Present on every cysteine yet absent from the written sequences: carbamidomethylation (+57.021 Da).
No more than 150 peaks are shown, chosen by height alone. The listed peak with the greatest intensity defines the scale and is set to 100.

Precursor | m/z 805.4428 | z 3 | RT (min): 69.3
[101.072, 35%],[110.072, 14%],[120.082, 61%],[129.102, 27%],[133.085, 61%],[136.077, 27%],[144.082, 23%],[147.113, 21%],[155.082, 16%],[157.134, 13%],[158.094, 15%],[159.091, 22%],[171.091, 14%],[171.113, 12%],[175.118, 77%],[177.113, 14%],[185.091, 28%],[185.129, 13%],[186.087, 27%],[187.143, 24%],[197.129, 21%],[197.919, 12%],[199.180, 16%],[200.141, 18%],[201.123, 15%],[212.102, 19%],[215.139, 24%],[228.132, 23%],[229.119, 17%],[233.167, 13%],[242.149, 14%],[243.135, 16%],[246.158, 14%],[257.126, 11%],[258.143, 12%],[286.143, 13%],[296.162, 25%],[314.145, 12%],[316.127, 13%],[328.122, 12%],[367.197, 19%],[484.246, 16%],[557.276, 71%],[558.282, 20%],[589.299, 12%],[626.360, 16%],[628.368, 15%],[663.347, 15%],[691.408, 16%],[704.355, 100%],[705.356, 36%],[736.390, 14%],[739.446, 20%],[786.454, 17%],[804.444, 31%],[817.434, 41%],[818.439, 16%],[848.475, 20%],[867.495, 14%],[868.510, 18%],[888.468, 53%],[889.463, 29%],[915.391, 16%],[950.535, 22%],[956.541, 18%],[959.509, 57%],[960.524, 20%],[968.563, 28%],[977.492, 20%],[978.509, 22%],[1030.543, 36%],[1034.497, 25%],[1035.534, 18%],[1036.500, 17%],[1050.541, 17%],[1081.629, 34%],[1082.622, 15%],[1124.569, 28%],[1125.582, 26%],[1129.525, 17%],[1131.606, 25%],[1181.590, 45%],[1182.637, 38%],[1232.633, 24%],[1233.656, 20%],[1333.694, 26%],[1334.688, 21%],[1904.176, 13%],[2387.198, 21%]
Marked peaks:
175.118 y1+ +R
557.276 y5+
704.355 y6+ +F
817.434 y7+ +L
888.468 y8+ +A
959.509 y9+ +A
1030.543 y10+ +A
1131.606 y11+ +T
1232.633 y12+ +T
1333.694 y13+ +T
626.360 b5+
739.446 b6+ +L
867.495 b7+ +Q
968.563 b8+ +T
1081.629 b9+ +L
158.094 y1-NH3+
950.535 b8-H2O+
101.072 immonium Q
110.072 immonium H
120.082 immonium F
558.282 y5+ isotope
705.356 y6+ isotope
818.439 y7+ isotope
889.463 y8+ isotope
1334.688 y13+ isotope
Top hit: VRLEQLQTLTTTAAALFGTSHR
Reliability: 99%
Modified residues: none
Matched intensity: 42%
Source protein: Phosphoserine aminotransferase (serC, P9WQ73)
Species: Mycobacterium tuberculosis
Measured neutral mass: 2413.307 Da

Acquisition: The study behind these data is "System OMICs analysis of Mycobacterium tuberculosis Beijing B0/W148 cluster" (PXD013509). Sample from Mycobacterium tuberculosis. Sample details: material: cells; medium: Middlebrook 7H9 with OADC; extract: whole-cell lysate, in-gel trypsin digest. Digested with trypsin. Instrument for these spectra: Q Exactive.